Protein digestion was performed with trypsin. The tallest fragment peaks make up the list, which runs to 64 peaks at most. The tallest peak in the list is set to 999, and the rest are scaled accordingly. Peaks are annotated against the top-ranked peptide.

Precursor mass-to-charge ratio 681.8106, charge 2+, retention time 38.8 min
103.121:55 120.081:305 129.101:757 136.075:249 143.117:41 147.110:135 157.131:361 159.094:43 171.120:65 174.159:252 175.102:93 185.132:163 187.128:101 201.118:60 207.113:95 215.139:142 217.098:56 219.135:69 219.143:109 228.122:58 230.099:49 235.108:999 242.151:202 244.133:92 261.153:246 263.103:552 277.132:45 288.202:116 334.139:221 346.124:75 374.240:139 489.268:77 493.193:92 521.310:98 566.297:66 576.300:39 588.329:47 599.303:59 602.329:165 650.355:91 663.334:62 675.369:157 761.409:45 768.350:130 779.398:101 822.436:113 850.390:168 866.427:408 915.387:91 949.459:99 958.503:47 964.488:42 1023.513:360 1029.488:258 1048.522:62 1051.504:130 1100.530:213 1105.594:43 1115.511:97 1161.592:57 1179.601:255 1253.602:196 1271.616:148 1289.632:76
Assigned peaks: 235.108 = a2 | 129.101 = y1-H2O | 263.103 = b2 | 866.427 = y7 | 120.081 = imm(F) | 1029.488 = y8 | 136.075 = imm(Y) | 261.153 = y2 | 334.139 = b3 | 1100.530 = y9 | 374.240 = y3 | 147.110 = y1 | 779.398 = y6 | 521.310 = y4 | 493.193 = internal SEEF | 244.133 = y2-NH3 | 650.355 = y5 | 346.124 = internal SEE
Best match: DFAYSEEFINK - probable
Chemical formula: C63H87N13O21
Theoretical neutral mass: 1361.6139 Da
Precursor error: -5.4 ppm
Matched intensity: 50%
Bond coverage: 9 of 10
Neutral mass: 1361.607 Da